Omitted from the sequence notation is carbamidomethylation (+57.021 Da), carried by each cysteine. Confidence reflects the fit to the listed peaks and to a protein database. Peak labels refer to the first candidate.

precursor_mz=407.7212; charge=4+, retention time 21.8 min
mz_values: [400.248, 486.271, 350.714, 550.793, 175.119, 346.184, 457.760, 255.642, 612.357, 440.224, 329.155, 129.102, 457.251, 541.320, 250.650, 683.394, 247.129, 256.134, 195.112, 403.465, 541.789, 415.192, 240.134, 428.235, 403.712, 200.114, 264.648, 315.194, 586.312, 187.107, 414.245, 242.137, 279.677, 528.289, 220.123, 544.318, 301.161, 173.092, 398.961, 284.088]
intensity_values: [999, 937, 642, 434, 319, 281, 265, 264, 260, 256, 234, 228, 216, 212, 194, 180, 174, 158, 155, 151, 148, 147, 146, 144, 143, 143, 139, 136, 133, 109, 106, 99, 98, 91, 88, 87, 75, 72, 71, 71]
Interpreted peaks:
| m/z | ion |
|---|---|
| 175.119 | y1 +R |
| 279.677 | y4++ +LNR |
| 315.194 | y5++ +A |
| 350.714 | y6++ +A |
| 400.248 | y7++ +V |
| 457.760 | y8++ +D |
| 486.271 | y9++ +G |
| 550.793 | y10++ +E |
| 586.312 | y11++ +A |
| 200.114 | b1 +[Carbamyl]-R |
| 329.155 | b2 +E |
| 457.251 | b3 +K |
| 528.289 | b4 +A |
| 264.648 | b4++ |
| 415.192 | b7++ +EGD |
| 428.235 | y3-NH3 |
| 541.320 | y4-NH3 |
| 612.357 | y5-NH3 |
| 683.394 | y6-NH3 |
| 541.789 | y10-H2O++ |
| 440.224 | b3-NH3 |
| 220.123 | b3-H2O++ |
| 255.642 | b4-H2O++ |
| 256.134 | b4-NH3++ |
| 301.161 | a2 |
| 403.465 | precursor-NH3++++ |
| 403.712 | precursor-NH3++++ M+1 |
Hits: {"[Carbamyl]-REKAEGDVAALNRR": "secure, 99%"}
PTMs: carbamylation on the N-terminus | Elemental formula: C65H114N26O23 | Precursor mass error: +0.4 ppm | Explained intensity: 80% | Bond coverage: 11 of 13 | From protein: Tropomyosin alpha-4 chain (TPM4, P67936) | Position in protein: 42-55 | Measured neutral mass: 1626.856 Da

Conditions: In terms of species, the sample is from Homo sapiens. Sample conditions: clinical group: histologically normal; time: fetal; material: testis; extract: basic reversed-phase peptide fractionation; method: basic reversed-phase fractionation, LTQ Orbitrap Elite; fraction: 06. Enzyme used for proteolysis: trypsin. Fragmented by HCD.